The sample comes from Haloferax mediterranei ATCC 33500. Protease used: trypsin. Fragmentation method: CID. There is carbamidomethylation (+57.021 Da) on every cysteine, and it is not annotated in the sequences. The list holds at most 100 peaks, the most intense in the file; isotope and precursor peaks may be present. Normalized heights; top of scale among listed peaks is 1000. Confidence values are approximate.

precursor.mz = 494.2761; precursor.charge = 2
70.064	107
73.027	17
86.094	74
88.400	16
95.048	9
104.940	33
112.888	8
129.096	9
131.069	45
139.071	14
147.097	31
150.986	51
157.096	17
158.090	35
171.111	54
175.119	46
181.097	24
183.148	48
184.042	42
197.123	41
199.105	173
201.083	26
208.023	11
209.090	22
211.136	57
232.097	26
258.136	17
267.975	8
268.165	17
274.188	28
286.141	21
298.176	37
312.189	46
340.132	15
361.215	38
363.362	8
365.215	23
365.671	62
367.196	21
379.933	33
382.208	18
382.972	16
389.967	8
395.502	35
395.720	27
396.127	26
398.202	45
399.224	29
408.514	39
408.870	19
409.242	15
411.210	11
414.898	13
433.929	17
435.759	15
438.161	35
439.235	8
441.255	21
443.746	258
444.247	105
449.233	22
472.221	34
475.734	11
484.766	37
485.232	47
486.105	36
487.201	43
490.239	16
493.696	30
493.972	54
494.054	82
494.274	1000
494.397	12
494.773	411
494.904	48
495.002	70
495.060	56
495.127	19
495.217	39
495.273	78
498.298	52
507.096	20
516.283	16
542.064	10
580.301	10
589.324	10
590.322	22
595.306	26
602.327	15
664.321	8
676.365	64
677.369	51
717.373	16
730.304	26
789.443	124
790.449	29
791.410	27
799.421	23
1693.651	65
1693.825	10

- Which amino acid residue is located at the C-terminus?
  Residue: arginine (R).

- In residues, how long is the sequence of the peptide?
  Number of residues: 9.

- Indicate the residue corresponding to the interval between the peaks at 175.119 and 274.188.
  The two peaks differ by 99.069; this matches valine (V), residue mass 99.068.

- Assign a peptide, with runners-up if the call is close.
    TPLSVESVR 0.99

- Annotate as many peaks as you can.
  immonium P 70.064; immonium L/I 86.094; y1-NH3 158.090; a2 171.111; y1 175.119; b2-H2O 181.097; b2 199.105; y2 274.188; int(PLS) 298.176; b3 312.189; y3 361.215; b4 399.224; y8^2 443.746; y8^2 13C 444.247; parent^2 494.274; parent^2 13C 494.773; b5 498.298; y5 589.324; y6 676.365; y6 13C 677.369; y7 789.443; y7 13C 790.449

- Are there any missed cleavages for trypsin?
  It has none.